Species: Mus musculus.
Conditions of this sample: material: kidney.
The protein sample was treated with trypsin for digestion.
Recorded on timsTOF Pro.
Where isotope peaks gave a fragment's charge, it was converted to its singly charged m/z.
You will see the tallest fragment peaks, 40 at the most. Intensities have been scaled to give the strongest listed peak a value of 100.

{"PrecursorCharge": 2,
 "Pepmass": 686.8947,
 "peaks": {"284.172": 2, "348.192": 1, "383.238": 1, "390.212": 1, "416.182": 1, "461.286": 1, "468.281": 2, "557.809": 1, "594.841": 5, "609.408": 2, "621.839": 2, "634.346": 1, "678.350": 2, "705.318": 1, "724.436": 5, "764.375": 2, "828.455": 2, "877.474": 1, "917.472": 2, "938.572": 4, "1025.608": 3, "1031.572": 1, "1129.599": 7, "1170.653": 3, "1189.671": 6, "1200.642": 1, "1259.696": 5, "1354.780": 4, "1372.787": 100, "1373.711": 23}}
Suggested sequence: LAYSK(+86.04)DLIVHK, probability 0.90
Molecular formula: C64H105N15O18
Error: -1.0 ppm
Intensity explained: 71%
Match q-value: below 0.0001
Species: Mus musculus
Neutral mass: 1371.775 Da
Order taken from the database: H10-K11
Peak assignments: 1372.787 prec, 724.436 y6, 1259.696 y10, 594.841 y9++, 938.572 y7, 1170.653 y9-H2O, 1025.608 y8, 609.408 y5, 621.839 y10-NH3++, 764.375 b6, 284.172 y2, 348.192 b3, 383.238 y3, 877.474 b7